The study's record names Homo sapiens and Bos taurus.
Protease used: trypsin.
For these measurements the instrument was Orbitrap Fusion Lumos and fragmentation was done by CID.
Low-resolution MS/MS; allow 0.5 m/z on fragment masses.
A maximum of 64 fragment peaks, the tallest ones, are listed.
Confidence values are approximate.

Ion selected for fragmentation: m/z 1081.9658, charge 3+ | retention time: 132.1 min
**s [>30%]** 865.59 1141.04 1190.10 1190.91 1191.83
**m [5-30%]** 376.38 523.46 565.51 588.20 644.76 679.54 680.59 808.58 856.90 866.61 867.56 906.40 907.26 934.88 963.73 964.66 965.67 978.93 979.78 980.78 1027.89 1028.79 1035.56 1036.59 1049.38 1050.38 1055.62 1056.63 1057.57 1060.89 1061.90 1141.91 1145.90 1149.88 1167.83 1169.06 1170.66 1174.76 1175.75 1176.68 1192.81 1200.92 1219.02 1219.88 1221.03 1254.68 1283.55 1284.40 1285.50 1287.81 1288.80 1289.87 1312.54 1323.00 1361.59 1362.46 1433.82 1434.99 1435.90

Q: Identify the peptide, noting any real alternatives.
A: (tmt)-VHVPQVTLALPGAQAVGGELLVGEGVFK(tmt), probability 0.99

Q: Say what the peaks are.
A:
m/z 1190.91: y9
m/z 865.59: y6
m/z 1141.04: b21^2+
m/z 1191.83: y9 isotope
m/z 1190.10: b22^2+
m/z 1283.55: b24^2+
m/z 1361.59: b26^2+
m/z 1287.81: b10
m/z 1434.99: b27^2+
m/z 1027.89: b19^2+
m/z 906.40: b16^2+
m/z 1288.80: b10 isotope
m/z 856.90: b15^2+
m/z 964.66: y7
m/z 1219.02: b23^2+ or y23-H2O^2+
m/z 679.54: y4
m/z 588.20: b9^2+
m/z 523.46: y2
m/z 934.88: b17^2+
m/z 1174.76: b9
m/z 965.67: y7 isotope
m/z 1175.75: b9 isotope
m/z 1433.82: y12
m/z 808.58: y5
m/z 376.38: y1
m/z 644.76: b10^2+
m/z 680.59: y4 isotope
m/z 565.51: b3
m/z 1035.56: y19^2+

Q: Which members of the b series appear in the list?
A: b3, b9, b10, b15, b16, b17, b19, b21, b22, b24, b26 and b27.